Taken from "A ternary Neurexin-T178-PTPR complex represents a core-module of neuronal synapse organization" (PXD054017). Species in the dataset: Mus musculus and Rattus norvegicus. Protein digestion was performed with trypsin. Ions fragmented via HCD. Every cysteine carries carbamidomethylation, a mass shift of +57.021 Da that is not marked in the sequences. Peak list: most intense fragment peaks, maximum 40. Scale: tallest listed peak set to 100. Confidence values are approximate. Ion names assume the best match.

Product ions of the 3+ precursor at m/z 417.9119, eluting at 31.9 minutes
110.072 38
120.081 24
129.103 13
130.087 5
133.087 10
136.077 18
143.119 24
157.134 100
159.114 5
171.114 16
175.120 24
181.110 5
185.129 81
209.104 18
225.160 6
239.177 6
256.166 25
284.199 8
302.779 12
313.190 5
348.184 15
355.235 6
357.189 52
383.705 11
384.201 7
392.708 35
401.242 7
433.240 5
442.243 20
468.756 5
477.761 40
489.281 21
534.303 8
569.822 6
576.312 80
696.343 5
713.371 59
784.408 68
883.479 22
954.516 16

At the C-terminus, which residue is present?
That is arginine (R).

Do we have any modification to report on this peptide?
No modification to report.

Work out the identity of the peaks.
  175.120 y1 +R
  489.281 y4 +SQV
  576.312 y5 +S
  713.371 y6 +H
  357.189 y6++
  784.408 y7 +A
  392.708 y7++
  883.479 y8 +V
  442.243 y8++
  954.516 y9 +A
  477.761 y9++
  534.303 y10++ +I
  569.822 y11++ +A
  185.129 b2 +LA
  696.343 y6-NH3
  348.184 y6-H2O++
  383.705 y7-H2O++
  433.240 y8-H2O++
  468.756 y9-H2O++
  157.134 a2
  143.119 internal-AV-CO
  171.114 internal-AV
  181.110 internal-AH-CO
  209.104 internal-AH
  256.166 internal-AIA
  284.199 internal-IAV
  355.235 internal-AIAV
  110.072 imm(H)

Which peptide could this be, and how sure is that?
LAIAVAHSSQVR
Estimated probability: 99%

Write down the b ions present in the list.
b2.

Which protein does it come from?
Leucine-rich repeat-containing protein 73 (Lrrc73, Q587K4, Rattus norvegicus), residues 165 to 176; the same sequence is also encoded elsewhere (other genes: 1).

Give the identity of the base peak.
The peak at m/z 157.134 comes from a2, that is, the first 2 residues (LA), charge 1+, minus CO.